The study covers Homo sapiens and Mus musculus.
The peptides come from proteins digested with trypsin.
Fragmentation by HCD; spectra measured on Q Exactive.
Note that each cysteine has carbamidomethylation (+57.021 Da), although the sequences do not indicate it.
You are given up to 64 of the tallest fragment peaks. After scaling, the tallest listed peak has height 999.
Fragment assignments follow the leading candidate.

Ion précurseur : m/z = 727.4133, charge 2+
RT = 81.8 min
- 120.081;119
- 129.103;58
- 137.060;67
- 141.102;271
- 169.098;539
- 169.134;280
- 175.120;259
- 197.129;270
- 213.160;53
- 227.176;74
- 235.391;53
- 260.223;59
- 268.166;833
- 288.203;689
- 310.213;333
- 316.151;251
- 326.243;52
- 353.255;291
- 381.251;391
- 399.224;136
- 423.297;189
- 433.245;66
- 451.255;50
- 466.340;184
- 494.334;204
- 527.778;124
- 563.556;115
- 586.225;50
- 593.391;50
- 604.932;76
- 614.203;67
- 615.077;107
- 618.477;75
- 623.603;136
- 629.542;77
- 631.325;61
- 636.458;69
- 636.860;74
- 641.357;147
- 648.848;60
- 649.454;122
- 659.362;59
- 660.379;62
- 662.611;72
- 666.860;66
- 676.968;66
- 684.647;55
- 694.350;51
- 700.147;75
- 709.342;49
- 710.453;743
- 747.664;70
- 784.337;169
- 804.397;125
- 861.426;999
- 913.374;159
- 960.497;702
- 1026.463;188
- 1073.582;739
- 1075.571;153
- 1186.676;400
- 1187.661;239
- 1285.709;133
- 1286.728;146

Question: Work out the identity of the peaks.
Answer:
* 141.102 = a2
* 169.098 = b2
* 169.134 = internal-PV-CO
* 175.120 = y1
* 197.129 = internal-PV
* 213.160 = internal-VI
* 227.176 = internal-IL
* 268.166 = b3
* 288.203 = y2
* 310.213 = internal-PVI
* 326.243 = internal-VIL
* 353.255 = a4
* 381.251 = b4
* 423.297 = internal-PVIL
* 466.340 = a5
* 494.334 = b5
* 804.397 = y6
* 861.426 = y7
* 960.497 = y8
* 1073.582 = y9
* 1186.676 = y10

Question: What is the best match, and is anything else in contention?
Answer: APVILVGCQLDLR
How sure: 99%
Other candidates: n/a

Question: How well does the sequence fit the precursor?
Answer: Computed m/z 727.4134, giving -0.2 ppm error.